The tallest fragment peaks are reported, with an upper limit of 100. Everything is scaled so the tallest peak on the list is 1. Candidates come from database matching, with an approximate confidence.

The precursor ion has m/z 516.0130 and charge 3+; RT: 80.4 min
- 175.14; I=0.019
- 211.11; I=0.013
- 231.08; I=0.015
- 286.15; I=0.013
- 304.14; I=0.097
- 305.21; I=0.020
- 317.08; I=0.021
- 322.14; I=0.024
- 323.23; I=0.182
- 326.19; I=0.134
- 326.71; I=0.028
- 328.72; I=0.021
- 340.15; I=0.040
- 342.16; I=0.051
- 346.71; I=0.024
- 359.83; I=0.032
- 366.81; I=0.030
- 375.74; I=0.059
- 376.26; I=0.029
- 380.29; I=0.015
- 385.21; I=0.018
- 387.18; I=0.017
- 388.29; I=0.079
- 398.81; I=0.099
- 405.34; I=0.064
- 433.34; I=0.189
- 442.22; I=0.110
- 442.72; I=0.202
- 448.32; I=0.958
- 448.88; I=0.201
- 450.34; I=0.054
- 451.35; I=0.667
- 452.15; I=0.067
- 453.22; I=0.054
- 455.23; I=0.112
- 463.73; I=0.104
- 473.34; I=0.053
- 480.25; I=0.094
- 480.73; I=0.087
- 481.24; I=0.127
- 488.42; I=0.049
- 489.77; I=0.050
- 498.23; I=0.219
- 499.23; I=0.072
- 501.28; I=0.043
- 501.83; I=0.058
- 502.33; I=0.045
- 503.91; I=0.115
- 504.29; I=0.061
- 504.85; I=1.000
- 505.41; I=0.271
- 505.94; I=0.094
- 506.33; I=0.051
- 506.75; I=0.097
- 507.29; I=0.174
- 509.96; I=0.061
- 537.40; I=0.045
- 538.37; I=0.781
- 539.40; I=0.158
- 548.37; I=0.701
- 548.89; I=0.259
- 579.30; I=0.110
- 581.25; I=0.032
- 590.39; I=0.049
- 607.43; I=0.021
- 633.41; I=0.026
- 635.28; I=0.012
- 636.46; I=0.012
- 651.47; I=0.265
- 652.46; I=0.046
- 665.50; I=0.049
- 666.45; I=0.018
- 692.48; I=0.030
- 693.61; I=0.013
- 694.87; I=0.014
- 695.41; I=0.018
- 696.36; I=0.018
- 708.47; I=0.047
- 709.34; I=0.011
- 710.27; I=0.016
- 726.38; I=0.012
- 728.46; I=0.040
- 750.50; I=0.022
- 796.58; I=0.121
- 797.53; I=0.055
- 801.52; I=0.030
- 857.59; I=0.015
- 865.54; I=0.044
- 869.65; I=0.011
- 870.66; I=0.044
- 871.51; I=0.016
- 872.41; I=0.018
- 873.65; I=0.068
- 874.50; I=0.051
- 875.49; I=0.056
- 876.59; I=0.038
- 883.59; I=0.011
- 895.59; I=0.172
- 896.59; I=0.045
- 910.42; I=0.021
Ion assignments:
451.35,y1 +K[TMTpro]
538.37,y2 +S
651.47,y3 +I
326.19,y3²⁺
750.50,y4 +V
375.74,y4²⁺
481.24,y6²⁺ +PL
796.58,b5
398.81,b5²⁺
895.59,b6 +V
448.32,b6²⁺
504.85,b7²⁺ +I
548.37,b8²⁺ +S
433.34,y1-H2O
633.41,y3-H2O
665.50,b4-H2O
452.15,y1 M+1
539.40,y2 M+1
652.46,y3 M+1
666.45,b4-H2O M+1
797.53,b5 M+1
896.59,b6 M+1
Sequences that fit: {"[TMTpro]-IAPPLVISK[TMTpro]": "high"}
Mods: a TMTpro tag on the N-terminus and a TMTpro tag on K9 | Formula: C61[13C]14H130N12[15N]4O17 | Mass error: +1.3 ppm | Share of listed intensity explained: 56% | Neutral mass: 1545.017 Da | Order not shown by the fragments: I1-P3, P4-L5

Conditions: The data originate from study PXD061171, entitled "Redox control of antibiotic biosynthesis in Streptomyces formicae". Derived from Streptomyces formicae. The sample: material: whole-cell biomass; medium: SFM agar; time: 5 days growth. The digestion used trypsin. Acquisition: CID on Orbitrap Eclipse. MS2 resolution: low (0.5 m/z tolerance).